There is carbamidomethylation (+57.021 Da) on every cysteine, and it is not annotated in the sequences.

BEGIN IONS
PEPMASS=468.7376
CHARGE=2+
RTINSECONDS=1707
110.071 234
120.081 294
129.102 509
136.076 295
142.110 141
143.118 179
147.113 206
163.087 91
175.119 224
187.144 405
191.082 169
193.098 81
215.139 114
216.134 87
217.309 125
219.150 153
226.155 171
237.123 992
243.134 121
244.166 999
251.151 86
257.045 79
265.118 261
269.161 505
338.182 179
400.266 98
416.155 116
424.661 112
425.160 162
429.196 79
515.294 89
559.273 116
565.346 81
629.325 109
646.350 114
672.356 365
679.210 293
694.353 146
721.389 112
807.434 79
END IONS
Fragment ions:
244.166  y2+
237.123  a2+
129.102  y1-H2O+
672.356  y6+
136.076  imm(Y)
265.118  b2+
147.113  y1+
226.155  y2-H2O+
559.273  y5+
429.196  int LEAD
Best candidate: TYLEADPK - 95%
Modified residues: none | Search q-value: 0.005 | Protein: phosphatidylinositol-3,4,5-trisphosphate 3-phosphatase (A0A0F7SSR7) | Location: 116-123 | Stretches of unproven order: T1-Y2, E4-D6

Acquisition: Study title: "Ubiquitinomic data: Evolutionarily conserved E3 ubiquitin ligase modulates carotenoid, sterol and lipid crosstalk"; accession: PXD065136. Sample organism: Phaffia rhodozyma. Experimental condition: strain: CBS 6938; genotype: wild type; material: cells; time: 12 h culture; extract: K-ε-GG ubiquitin remnant peptide enrichment. Proteins were digested with trypsin. Instrument = Q Exactive HF-X; fragmentation = HCD.